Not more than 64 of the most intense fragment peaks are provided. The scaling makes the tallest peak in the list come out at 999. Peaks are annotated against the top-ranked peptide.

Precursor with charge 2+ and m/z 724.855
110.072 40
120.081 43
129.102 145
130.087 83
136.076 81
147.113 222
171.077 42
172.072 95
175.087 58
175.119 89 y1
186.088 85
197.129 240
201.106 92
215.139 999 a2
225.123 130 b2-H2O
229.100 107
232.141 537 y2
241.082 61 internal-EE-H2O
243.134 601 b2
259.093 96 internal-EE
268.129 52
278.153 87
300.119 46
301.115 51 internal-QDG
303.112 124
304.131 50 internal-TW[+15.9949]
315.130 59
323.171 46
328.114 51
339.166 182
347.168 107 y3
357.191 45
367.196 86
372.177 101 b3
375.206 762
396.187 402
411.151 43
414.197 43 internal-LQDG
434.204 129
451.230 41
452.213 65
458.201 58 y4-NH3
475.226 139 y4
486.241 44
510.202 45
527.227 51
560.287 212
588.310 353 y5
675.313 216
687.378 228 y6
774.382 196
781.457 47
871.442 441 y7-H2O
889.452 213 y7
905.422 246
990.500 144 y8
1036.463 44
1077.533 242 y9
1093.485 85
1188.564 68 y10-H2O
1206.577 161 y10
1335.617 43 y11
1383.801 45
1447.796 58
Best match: IEESTW[+15.9949]VLQDGR [highly likely, 90%]
Mods: oxidation on W6; Chemical formula: C62H97N17O23; Matched intensity: 51%; Bonds covered: 11 of 11; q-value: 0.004

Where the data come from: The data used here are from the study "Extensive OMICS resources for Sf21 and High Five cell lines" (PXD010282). The study's record names Spodoptera frugiperda and Trichoplusia ni. Experimental condition: strain: Sf21; material: cells; extract: tryptic peptides, high pH reversed-phase prefractionated; method: MaxQuant Andromeda peak list, HCD FTMS. Digested with trypsin. Processing: isotope clusters collapsed and converted to charge 1; other peaks left as measured.